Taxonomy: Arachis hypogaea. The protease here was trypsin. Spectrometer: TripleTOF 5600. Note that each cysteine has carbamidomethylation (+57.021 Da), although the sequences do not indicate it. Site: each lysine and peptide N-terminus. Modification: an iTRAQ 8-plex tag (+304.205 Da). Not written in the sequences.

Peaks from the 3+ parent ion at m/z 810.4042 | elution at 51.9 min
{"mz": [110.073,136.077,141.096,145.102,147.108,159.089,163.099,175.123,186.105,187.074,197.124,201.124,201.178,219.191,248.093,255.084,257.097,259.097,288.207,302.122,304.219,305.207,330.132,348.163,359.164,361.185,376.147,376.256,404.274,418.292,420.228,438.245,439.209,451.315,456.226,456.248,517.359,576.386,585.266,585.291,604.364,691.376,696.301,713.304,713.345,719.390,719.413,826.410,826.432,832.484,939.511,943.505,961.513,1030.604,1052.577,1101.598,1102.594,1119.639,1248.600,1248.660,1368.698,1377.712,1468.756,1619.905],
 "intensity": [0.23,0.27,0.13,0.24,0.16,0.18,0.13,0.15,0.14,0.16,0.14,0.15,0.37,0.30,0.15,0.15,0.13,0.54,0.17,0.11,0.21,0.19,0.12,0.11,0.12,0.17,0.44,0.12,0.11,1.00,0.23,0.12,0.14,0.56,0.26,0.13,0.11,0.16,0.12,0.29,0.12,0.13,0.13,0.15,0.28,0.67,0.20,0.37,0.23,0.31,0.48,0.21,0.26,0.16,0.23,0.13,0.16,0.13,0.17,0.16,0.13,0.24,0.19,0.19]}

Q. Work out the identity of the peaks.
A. y1 +R at 175.12, y4 +GHS at 456.23, y5 +E at 585.27, y6 +Q at 713.35, y7 +L at 826.41, y8 +L at 939.51, y9 +L at 1052.58, y13 at 1468.76, b1 +L at 418.29, b2 +W at 604.36, b3 +D at 719.41, b4 +I at 832.48, b5 +E at 961.51, b7 +TG at 1119.64, b8 +E at 1248.66, b9 +E at 1377.71, y4-NH3 at 439.21, y6-NH3 at 696.30, y6-H2O 2+ at 348.16, b5-H2O at 943.51, b7-H2O at 1101.60, a2 at 576.39, GE internal at 187.07, EE internal at 259.10, Imm-H at 110.07, Imm-W at 159.09, b7-H2O 13C at 1102.59

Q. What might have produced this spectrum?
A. LWDIETGEELLLQEGHSR (99%)